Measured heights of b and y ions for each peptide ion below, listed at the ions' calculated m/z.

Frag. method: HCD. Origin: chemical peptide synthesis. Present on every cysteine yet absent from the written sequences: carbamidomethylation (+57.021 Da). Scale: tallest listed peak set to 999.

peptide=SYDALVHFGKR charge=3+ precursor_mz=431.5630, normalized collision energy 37
1) 175.119|390 (y1)
2) 251.103|130 (b2)
3) 254.156|20 (y4^2)
4) 303.214|30 (y2)
5) 322.685|619 (y5^2)
6) 360.235|300 (y3)
7) 366.130|50 (b3)
8) 372.219|130 (y6^2)
9) 428.761|80 (y7^2)
10) 464.280|60 (y8^2)
11) 507.304|769 (y4)
12) 521.793|50 (y9^2)
13) 644.363|999 (y5)
14) 649.319|20 (b6)
15) 743.431|460 (y6)
16) 856.515|90 (y7)
17) 927.552|20 (y8)
18) 1042.579|20 (y9)

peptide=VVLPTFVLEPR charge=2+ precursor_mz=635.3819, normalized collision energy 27
1) 175.119|10 (y1)
2) 199.144|679 (b2)
3) 272.172|110 (y2)
4) 312.228|140 (b3)
5) 401.214|70 (y3)
6) 479.771|799 (y8^2)
7) 514.298|130 (y4)
8) 536.313|460 (y9^2)
9) 613.367|120 (y5)
10) 657.397|20 (b6)
11) 756.465|20 (b7)
12) 760.435|160 (y6)
13) 861.483|110 (y7)
14) 958.536|999 (y8)
15) 1071.620|190 (y9)

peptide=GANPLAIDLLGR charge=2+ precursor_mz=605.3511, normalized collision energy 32
1) 129.066|100 (b2)
2) 175.119|40 (y1)
3) 232.140|100 (y2)
4) 243.109|140 (b3)
5) 340.162|90 (b4)
6) 345.224|60 (y3)
7) 453.246|30 (b5)
8) 458.309|210 (y4)
9) 484.300|549 (y9^2)
10) 524.283|190 (b6)
11) 541.322|30 (y10^2)
12) 573.336|390 (y5)
13) 637.367|10 (b7)
14) 686.420|549 (y6)
15) 757.457|999 (y7)
16) 870.541|310 (y8)
17) 967.594|739 (y9)
18) 1081.636|20 (y10)

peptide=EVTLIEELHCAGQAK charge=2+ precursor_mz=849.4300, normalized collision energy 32
1) 147.113|210 (y1)
2) 218.150|200 (y2)
3) 229.118|290 (b2)
4) 330.166|589 (b3)
5) 346.208|30 (y3)
6) 403.230|140 (y4)
7) 443.250|350 (b4)
8) 474.267|150 (y5)
9) 507.245|50 (y9^2)
10) 556.334|110 (b5)
11) 571.767|100 (y10^2)
12) 628.309|270 (y11^2)
13) 634.298|440 (y6)
14) 684.851|160 (y12^2)
15) 735.375|500 (y13^2)
16) 771.357|639 (y7)
17) 776.377|20 (b14^2)
18) 784.909|90 (y14^2)
19) 814.419|70 (b7)
20) 884.441|350 (y8)
21) 1013.483|390 (y9)
22) 1064.562|50 (b9)
23) 1142.526|999 (y10)
24) 1224.593|30 (b10)
25) 1255.610|629 (y11)
26) 1295.630|40 (b11)
27) 1352.651|40 (b12)
28) 1368.694|160 (y12)
29) 1469.742|170 (y13)
30) 1480.710|50 (b13)
31) 1551.747|40 (b14)

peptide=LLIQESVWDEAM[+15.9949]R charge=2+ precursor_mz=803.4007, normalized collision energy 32
1) 175.119|80 (y1)
2) 227.175|999 (b2)
3) 322.154|40 (y2)
4) 340.259|100 (b3)
5) 393.191|90 (y3)
6) 412.174|20 (y6^2)
7) 468.318|50 (b4)
8) 522.234|210 (y4)
9) 597.361|40 (b5)
10) 633.775|20 (y10^2)
11) 637.261|250 (y5)
12) 684.393|10 (b6)
13) 690.317|10 (y11^2)
14) 823.340|559 (y6)
15) 922.409|170 (y7)
16) 1009.441|410 (y8)
17) 1138.483|390 (y9)
18) 1266.542|260 (y10)
19) 1379.626|110 (y11)

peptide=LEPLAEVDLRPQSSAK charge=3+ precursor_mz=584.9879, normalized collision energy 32
1) 147.113|80 (y1)
2) 218.150|40 (y2)
3) 243.134|240 (b2)
4) 305.182|20 (y3)
5) 340.187|10 (b3)
6) 392.214|30 (y4)
7) 443.759|579 (y8^2)
8) 501.272|30 (y9^2)
9) 550.807|120 (y10^2)
10) 615.328|170 (y11^2)
11) 617.325|100 (y6)
12) 650.846|999 (y12^2)
13) 707.388|509 (y13^2)
14) 755.915|909 (y14^2)
15) 773.426|40 (y7)
16) 820.436|20 (y15^2)
17) 886.510|160 (y8)
18) 1001.537|110 (y9)
19) 1100.606|70 (y10)
20) 1229.648|60 (y11)
21) 1300.686|100 (y12)
22) 1413.770|20 (y13)

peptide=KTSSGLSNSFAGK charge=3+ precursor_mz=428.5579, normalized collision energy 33
1) 147.113|290 (y1)
2) 159.095|10 (b3^2)
3) 204.134|729 (y2)
4) 211.624|30 (y4^2)
5) 230.150|60 (b2)
6) 255.140|30 (y5^2)
7) 275.171|939 (y3)
8) 317.182|80 (b3)
9) 331.179|30 (b7^2)
10) 404.214|40 (b4)
11) 422.240|490 (y4)
12) 431.717|20 (b9^2)
13) 461.235|999 (b5)
14) 509.272|699 (y5)
15) 569.280|10 (b12^2)
16) 574.320|500 (b6)
17) 623.315|370 (y6)
18) 661.352|110 (b7)
19) 710.347|420 (y7)
20) 775.394|60 (b8)
21) 862.427|40 (b9)

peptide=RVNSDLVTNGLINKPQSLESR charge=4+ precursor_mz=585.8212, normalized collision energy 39
1) 175.119|80 (y1)
2) 262.151|150 (y2)
3) 286.643|10 (b5^2)
4) 370.220|30 (b3)
5) 391.194|30 (y3)
6) 408.714|70 (y7^2)
7) 443.243|30 (b8^2)
8) 457.252|30 (b4)
9) 472.762|70 (y8^2)
10) 504.278|30 (y4)
11) 528.775|40 (b10^2)
12) 529.783|70 (y9^2)
13) 572.279|949 (b5)
14) 586.325|170 (y10^2)
15) 591.310|100 (y5)
16) 642.867|20 (y11^2)
17) 671.378|50 (y12^2)
18) 685.363|629 (b6)
19) 719.368|60 (y6)
20) 728.399|20 (y13^2)
21) 778.923|20 (y14^2)
22) 784.431|210 (b7)
23) 816.421|999 (y7)
24) 885.479|30 (b8)
25) 944.516|90 (y8)
26) 1056.543|40 (b10)
27) 1058.559|190 (y9)
28) 1171.643|60 (y10)

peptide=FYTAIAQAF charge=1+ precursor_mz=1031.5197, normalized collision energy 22
1) 166.086|20 (y1)
2) 311.139|20 (b2)
3) 365.182|110 (y3)
4) 412.187|50 (b3)
5) 436.219|120 (y4)
6) 483.224|340 (b4)
7) 549.303|130 (y5)
8) 596.308|549 (b5)
9) 620.340|70 (y6)
10) 667.345|569 (b6)
11) 721.388|110 (y7)
12) 795.404|579 (b7)
13) 866.441|999 (b8)

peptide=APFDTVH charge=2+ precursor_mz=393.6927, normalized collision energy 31
1) 156.077|999 (y1)
2) 169.097|90 (b2)
3) 255.145|150 (y2)
4) 356.193|100 (y3)
5) 358.174|340 (y6^2)
6) 471.220|270 (y4)
7) 618.288|470 (y5)
8) 715.341|40 (y6)